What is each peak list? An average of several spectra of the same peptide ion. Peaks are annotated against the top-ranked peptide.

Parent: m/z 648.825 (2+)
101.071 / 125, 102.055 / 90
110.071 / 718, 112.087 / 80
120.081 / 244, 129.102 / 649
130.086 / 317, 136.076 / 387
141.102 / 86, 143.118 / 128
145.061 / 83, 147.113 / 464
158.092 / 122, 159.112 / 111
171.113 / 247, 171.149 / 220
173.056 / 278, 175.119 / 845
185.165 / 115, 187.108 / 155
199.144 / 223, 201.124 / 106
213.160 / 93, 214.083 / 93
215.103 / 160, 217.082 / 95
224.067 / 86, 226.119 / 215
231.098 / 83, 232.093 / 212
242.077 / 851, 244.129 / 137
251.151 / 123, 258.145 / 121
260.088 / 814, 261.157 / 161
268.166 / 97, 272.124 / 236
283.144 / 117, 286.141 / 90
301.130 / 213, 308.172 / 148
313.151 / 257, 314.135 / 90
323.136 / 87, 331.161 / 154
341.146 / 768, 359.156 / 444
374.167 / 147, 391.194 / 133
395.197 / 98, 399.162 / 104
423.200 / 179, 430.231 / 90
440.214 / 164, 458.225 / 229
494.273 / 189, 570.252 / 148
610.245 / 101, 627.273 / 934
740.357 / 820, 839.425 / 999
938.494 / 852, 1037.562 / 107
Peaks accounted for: 175.119 [y1 +R] | 391.194 [y3 +TD] | 570.252 [y4 +Y[Oxidation]] | 627.273 [y5 +G] | 740.357 [y6 +L] | 839.425 [y7 +V] | 938.494 [y8 +V] | 1037.562 [y9 +V] | 173.056 [b2 +DG] | 260.088 [b3 +S] | 359.156 [b4 +V] | 458.225 [b5 +V] | 158.092 [y1-NH3] | 374.167 [y3-NH3] | 610.245 [y5-NH3] | 242.077 [b3-H2O] | 341.146 [b4-H2O] | 440.214 [b5-H2O] | 145.061 [a2] | 232.093 [a3] | 331.161 [a4] | 430.231 [a5] | 143.118 [LG-CO internal] | 159.112 [SV-CO internal] | 171.113 [LG internal] | 171.149 [VV-CO internal] | 185.165 [VL-CO internal] | 187.108 [SV internal] | 199.144 [VV internal] | 213.160 [VL internal] | 217.082 [TD internal] | 226.119 [GSV-H2O internal] | 244.129 [GSV internal] | 112.087 [imm R-NH3] | 136.076 [imm Y]
First choice: DGSVVVLGY[Oxidation]TDR
P(correct): 99%
Mods: oxidation on Y9
Calculated mass: 1295.6357 Da
Intensity explained: 68%
Bond coverage: 9 of 11
Species: Escherichia coli
Residues the ladder does not order: D1-G2, T10-D11

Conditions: The sample was prepared from Escherichia coli. Fragmentation technique: HCD.